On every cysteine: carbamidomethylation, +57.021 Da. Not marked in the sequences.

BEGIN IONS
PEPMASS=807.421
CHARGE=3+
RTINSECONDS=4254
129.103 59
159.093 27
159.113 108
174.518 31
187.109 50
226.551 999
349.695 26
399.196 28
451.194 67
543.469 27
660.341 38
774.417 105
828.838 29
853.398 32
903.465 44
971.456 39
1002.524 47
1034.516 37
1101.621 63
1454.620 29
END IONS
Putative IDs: {"SVDASKFSVGQNVVVEPLISCGK": 0.90}
PTMs: only the fixed ones
Formula: C105H174N28O35S
Monoisotopic mass: 2419.2417 Da
Intensity explained: 27%
Measured neutral mass: 2419.241 Da
Order not shown by the fragments: S1-V2, D3-V13, P17-I19, S20-K23
Peaks accounted for:
129.103 y1-18
159.113 a2
187.109 b2
451.194 y4
660.341 b13^2+
774.417 y7
903.465 y8
1002.524 y9

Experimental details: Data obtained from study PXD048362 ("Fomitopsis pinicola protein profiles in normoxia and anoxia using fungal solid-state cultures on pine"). This sample is of Fomitopsis pinicola origin. The peptides come from proteins digested with trypsin. Spectrometer: Orbitrap Exploris 480.